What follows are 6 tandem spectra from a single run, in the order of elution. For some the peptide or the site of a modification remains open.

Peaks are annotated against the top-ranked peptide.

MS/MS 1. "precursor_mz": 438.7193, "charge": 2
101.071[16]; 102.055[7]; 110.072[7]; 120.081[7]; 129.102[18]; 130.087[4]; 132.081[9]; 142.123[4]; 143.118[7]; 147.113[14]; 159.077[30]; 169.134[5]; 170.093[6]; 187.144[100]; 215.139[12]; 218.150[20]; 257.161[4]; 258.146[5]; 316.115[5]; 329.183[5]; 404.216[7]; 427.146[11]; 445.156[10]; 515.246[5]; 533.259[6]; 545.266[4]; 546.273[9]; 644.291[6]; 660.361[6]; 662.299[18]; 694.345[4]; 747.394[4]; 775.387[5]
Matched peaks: 147.11 = y1 +K, 218.15 = y2 +A, 404.22 = y3 +E(cam), 533.26 = y4 +E, 662.30 = y5 +E, 775.39 = y6 +L, 215.14 = b2 +TL, 129.10 = y1-H2O, 130.09 = y1-NH3, 515.25 = y4-H2O, 644.29 = y5-H2O, 187.14 = a2, 316.12 = int EE(cam), 427.15 = int EEE(cam)-H2O, 445.16 = int EEE(cam), 102.06 = immonium E
Top candidate: TLEEE(cam)AK
Estimated confidence: 0.60
Alternatives: TLEE(cam)EAK, probability 0.15
The doubt is over which residue is modified.

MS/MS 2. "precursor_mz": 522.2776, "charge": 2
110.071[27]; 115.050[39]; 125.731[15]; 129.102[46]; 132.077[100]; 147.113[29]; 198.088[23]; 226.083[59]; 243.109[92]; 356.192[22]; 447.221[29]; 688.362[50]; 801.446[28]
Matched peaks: 147.11 = y1 +K, 447.22 = y3 +NE(cam), 688.36 = y5 +LQ, 801.45 = y6 +I, 243.11 = b2 +NQ, 356.19 = b3 +I, 129.10 = y1-H2O, 226.08 = b2-NH3
Top candidate: NQILQNE(cam)K
Estimated confidence: 0.75

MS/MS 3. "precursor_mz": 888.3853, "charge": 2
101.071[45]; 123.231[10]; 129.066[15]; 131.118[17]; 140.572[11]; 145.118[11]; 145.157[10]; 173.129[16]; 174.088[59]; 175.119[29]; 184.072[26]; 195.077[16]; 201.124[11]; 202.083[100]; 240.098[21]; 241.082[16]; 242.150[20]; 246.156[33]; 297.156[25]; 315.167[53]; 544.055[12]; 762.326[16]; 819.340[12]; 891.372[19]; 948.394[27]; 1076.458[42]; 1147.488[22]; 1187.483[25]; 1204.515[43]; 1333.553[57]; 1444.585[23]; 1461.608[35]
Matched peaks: 175.12 = y1 +R, 246.16 = y2 +A, 762.33 = y6, 948.39 = y7 +E(cam), 1076.46 = y8 +Q, 1204.52 = y9 +Q, 1333.55 = y10 +E, 1461.61 = y11 +Q, 202.08 = b2 +NS, 315.17 = b3 +L, 1187.48 = y9-NH3, 1444.59 = y11-NH3, 184.07 = b2-H2O, 297.16 = b3-H2O, 174.09 = a2, 173.13 = int SL-CO, 201.12 = int SL, 242.15 = int LQ, 101.07 = immonium Q
Top candidate: NSLQEQQE(cam)EEEEAR
Estimated confidence: 0.40
Alternatives: NSLQEQQEEEEE(cam)AR, probability 0.10; NSLQEQQEE(cam)EEEAR, probability 0.10; NSLQEQQEEE(cam)EEAR, probability 0.10
The doubt is over which residue is modified.

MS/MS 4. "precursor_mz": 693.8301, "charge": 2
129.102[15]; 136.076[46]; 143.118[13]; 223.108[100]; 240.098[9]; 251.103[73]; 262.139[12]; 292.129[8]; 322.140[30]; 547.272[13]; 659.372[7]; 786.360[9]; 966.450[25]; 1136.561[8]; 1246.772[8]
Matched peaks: 262.14 = y2 +DK, 547.27 = y5 +GDL, 966.45 = y8 +YQQ, 1136.56 = y10 +AV, 251.10 = b2 +SY, 322.14 = b3 +A, 129.10 = y1-H2O, 786.36 = y7-NH3, 223.11 = a2, 292.13 = int YQ, 136.08 = immonium Y
Top candidate: SYAVYQQGDLDK
Estimated confidence: 0.90
Formula: C61H91N15O22
Precursor error: -0.5 ppm
Protein: Prolyl 4-hydroxylase subunit alpha-1 (P4HA1, P13674)
Residues whose order the peaks leave open: S1-Y2, Y5-Q7, G8-L10, D11-K12

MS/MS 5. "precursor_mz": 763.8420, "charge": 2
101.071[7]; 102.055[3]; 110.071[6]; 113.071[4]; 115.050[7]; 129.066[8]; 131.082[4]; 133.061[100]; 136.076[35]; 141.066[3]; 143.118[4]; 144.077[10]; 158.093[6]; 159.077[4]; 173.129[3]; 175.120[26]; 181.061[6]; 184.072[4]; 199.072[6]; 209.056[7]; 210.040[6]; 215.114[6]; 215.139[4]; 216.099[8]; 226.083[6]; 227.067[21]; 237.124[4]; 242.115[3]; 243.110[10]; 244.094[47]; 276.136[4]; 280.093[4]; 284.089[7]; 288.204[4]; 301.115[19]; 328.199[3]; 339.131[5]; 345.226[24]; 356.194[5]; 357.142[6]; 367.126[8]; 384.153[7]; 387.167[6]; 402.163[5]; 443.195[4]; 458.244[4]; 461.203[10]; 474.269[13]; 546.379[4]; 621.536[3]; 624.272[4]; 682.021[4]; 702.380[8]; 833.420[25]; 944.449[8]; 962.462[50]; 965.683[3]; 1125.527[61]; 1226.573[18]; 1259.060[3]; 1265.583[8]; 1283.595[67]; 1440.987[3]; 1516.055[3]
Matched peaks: 175.12 = y1 +R, 288.20 = y2 +L, 345.23 = y3 +G, 474.27 = y4 +E, 833.42 = y7 +D(-h2o)YV, 962.46 = y8 +E, 1125.53 = y9 +Y, 1226.57 = y10 +T, 1283.60 = y11 +G, 244.09 = b2 +DQ, 301.12 = b3 +G, 402.16 = b4 +T, 158.09 = y1-NH3, 328.20 = y3-NH3, 944.45 = y8-H2O, 1265.58 = y11-H2O, 226.08 = b2-H2O, 227.07 = b2-NH3, 284.09 = b3-NH3, 384.15 = b4-H2O, 216.10 = a2, 131.08 = int GT-CO, 141.07 = int GT-H2O, 159.08 = int GT, 101.07 = immonium Q, 102.06 = immonium E, 136.08 = immonium Y
Top candidate: DQGTYED(-h2o)YVEGLR
Estimated confidence: 0.85
Formula: C66H95N17O25
Precursor error: +0.6 ppm
Protein: Myosin light polypeptide 6 (MYL6, P60660)
Residues whose order the peaks leave open: D1-Q2, D7-V9

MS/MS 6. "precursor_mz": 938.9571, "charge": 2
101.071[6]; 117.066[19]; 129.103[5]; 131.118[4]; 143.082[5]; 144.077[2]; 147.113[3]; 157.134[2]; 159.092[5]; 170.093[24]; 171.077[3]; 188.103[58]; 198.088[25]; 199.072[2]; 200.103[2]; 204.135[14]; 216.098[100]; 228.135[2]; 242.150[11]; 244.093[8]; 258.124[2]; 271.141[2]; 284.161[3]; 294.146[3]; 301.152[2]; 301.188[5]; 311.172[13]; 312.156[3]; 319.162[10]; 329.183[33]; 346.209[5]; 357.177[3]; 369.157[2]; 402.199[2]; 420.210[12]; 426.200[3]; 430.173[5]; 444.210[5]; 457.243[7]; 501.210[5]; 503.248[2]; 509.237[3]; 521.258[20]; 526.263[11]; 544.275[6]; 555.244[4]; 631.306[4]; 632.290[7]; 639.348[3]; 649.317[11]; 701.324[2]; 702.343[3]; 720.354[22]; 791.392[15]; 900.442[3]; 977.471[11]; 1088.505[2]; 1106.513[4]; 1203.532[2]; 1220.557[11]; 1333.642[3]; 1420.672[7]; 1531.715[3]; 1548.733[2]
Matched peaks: 147.11 = y1 +K, 204.14 = y2 +G, 319.16 = y3 +D, 420.21 = y4 +T, 521.26 = y5 +T, 649.32 = y6 +Q, 720.35 = y7 +A, 791.39 = y8 +A, 977.47 = y9 +W, 1106.51 = y10 +E, 1220.56 = y11 +N, 1333.64 = y12 +I, 1420.67 = y13 +S, 1548.73 = y14 +Q, 216.10 = b2 +(cam)-SA, 329.18 = b3 +L, 457.24 = b4 +Q, 544.28 = b5 +S, 900.44 = b8 +INE, 129.10 = y1-H2O, 301.15 = y3-H2O, 402.20 = y4-H2O, 503.25 = y5-H2O, 631.31 = y6-H2O, 632.29 = y6-NH3, 702.34 = y7-H2O, 1088.51 = y10-H2O, 1203.53 = y11-NH3, 1531.72 = y14-NH3, 198.09 = b2-H2O, 311.17 = b3-H2O, 526.26 = b5-H2O, 639.35 = b6-H2O, 117.07 = a1, 188.10 = a2, 301.19 = a3, 143.08 = int AA, 200.10 = int AQ, 228.14 = int IN, 242.15 = int LQ, 244.09 = int NE, 258.12 = int WA, 271.14 = int AAQ, 357.18 = int INE, 430.17 = int NEW, 444.21 = int SINE, 501.21 = int NEWA, 101.07 = immonium Q, 159.09 = immonium W
Top candidate: (cam)-SALQSINEWAAQTTDGK
Estimated confidence: 0.65

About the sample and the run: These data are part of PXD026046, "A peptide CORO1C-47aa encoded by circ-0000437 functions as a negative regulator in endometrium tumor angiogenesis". The biological source of the sample is Homo sapiens. Proteins bound to the tagged peptide were pulled down from two endometrial cancer cell lines with anti-HA antibody and compared with IgG control pull-downs to find interaction partners. Protease for the digest: trypsin. Instrument used: LTQ Orbitrap Elite. Fragmentation used: HCD.